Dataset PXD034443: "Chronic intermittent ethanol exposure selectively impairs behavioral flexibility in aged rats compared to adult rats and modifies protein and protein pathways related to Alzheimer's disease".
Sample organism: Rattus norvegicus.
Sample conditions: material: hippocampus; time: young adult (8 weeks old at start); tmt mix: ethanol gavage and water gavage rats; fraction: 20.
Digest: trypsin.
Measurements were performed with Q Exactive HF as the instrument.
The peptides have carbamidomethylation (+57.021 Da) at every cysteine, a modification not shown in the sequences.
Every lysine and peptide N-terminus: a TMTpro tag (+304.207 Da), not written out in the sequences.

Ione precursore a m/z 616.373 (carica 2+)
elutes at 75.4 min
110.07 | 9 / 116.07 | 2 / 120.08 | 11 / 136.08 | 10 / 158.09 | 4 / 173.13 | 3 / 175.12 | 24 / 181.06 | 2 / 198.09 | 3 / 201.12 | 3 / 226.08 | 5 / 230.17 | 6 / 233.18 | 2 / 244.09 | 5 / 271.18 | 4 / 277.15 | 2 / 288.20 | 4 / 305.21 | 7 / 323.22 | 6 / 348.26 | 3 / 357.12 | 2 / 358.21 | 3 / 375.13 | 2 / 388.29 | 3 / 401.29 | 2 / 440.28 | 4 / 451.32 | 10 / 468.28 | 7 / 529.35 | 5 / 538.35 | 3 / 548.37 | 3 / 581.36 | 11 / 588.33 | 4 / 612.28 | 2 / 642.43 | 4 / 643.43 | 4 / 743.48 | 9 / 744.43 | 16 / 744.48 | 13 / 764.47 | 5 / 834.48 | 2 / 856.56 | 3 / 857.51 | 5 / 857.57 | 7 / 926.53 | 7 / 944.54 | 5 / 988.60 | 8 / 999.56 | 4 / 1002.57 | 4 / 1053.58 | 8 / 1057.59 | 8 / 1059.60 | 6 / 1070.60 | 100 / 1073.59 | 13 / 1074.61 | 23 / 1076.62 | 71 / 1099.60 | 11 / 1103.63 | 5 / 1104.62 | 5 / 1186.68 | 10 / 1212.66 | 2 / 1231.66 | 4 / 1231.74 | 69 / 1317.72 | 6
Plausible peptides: {"YLYLSLR": 0.99}
Modified residues: only the fixed ones
Elemental formula: C53[13C]7H95N11[15N]2O14
Explained intensity: 30%
Bond coverage: 6 of 6
Protein match: Adhesion G protein-coupled receptor B2 (Adgrb2, D3ZN99)
Position in protein: 584-590
Taxon: Rattus norvegicus
Observed mass: 1230.731 Da
Order not fixed by the main ion series: none
Labelled peaks: 175.12 y1, 288.20 y2, 764.47 y6, 468.28 b1, 581.36 b2, 744.43 b3, 857.51 b4, 944.54 b5, 158.09 y1-NH3, 271.18 y2-NH3, 358.21 y3-NH3, 926.53 b5-H2O, 440.28 a1, 1231.74 prec, 136.08 imm. Y, 305.21 intact tag